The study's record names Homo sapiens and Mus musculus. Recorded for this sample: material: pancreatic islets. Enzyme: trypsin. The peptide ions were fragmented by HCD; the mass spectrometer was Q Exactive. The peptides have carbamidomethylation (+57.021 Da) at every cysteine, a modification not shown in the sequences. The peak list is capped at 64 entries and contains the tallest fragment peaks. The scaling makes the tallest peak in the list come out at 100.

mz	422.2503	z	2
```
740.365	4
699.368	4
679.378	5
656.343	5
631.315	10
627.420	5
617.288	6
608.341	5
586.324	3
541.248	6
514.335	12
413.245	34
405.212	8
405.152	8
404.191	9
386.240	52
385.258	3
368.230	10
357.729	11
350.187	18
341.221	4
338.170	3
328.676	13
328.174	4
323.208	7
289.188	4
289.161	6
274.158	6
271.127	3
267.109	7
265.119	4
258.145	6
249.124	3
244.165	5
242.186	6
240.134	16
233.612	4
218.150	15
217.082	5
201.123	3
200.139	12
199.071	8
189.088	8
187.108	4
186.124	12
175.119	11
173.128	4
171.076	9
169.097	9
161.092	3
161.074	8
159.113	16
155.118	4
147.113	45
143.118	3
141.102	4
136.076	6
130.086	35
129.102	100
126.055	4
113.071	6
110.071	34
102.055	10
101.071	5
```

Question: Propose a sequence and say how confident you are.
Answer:
1) ESLKPAAK [90%]

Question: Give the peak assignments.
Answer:
| m/z | ion |
|---|---|
| 147.113 | y1 |
| 218.150 | y2 |
| 289.188 | y3 |
| 386.240 | y4 |
| 514.335 | y5 |
| 627.420 | y6 |
| 357.729 | y7²⁺ |
| 217.082 | b2 |
| 129.102 | y1-H2O |
| 130.086 | y1-NH3 |
| 200.139 | y2-H2O |
| 201.123 | y2-NH3 |
| 368.230 | y4-H2O |
| 199.071 | b2-H2O |
| 608.341 | b6-H2O |
| 679.378 | b7-H2O |
| 102.055 | a1 |
| 189.088 | a2 |
| 413.245 | prec-H2O²⁺ |
| 240.134 | internal PAA |

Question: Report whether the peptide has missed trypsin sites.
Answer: No missed sites.

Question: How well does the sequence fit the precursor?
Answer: Taking 422.2504 as the calculated m/z, the error equals -0.1 ppm.

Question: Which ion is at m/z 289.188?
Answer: Ion: y3. m/z: 289.188. Corresponds to the last 3 residues (AAK), charge 1+.

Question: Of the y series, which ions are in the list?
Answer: y1, y2, y3, y4, y5, y6 and y7.